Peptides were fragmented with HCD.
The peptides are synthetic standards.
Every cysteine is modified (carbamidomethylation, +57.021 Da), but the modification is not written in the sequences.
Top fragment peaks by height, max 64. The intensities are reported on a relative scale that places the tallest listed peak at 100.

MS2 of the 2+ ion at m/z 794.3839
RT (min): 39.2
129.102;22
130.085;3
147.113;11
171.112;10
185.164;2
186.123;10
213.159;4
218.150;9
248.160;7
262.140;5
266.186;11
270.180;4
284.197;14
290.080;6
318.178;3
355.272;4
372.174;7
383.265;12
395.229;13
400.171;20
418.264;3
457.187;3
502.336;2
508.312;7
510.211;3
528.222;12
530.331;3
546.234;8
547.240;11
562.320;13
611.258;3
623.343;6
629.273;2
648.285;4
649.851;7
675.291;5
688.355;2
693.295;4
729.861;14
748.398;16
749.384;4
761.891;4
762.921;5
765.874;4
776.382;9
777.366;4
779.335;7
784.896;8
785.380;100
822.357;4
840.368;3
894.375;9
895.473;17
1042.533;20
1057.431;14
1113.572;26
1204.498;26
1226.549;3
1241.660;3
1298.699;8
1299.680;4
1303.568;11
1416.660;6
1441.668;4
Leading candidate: ECGKAFFWGSSLAK
Posterior probability: 0.99
Mods: only the fixed ones
Elemental formula: C73H106N18O20S
Calculated mass: 1586.7551 Da
Bonds covered: 12 of 13
Precursor neutral mass: 1586.753 Da
Order not fixed by the main ion series: G9-S10
Peak annotations:
m/z 129.10: y1-H2O+
m/z 130.09: y1-NH3+
m/z 147.11: y1+
m/z 186.12: internal GK
m/z 218.15: y2+
m/z 290.08: b2+
m/z 418.26: y4+
m/z 457.19: b4-H2O+
m/z 528.22: b5-H2O+
m/z 546.23: b5+
m/z 562.32: y6+
m/z 629.27: b11++
m/z 649.85: y12++
m/z 675.29: b6-H2O+
m/z 693.30: b6+
m/z 729.86: y13++
m/z 748.40: y7+
m/z 785.38: p-H2O++
m/z 822.36: b7-H2O+
m/z 840.37: b7+
m/z 895.47: y8+
m/z 1042.53: y9+
m/z 1113.57: y10+
m/z 1241.66: y11+
m/z 1298.70: y12+
m/z 1441.67: b13+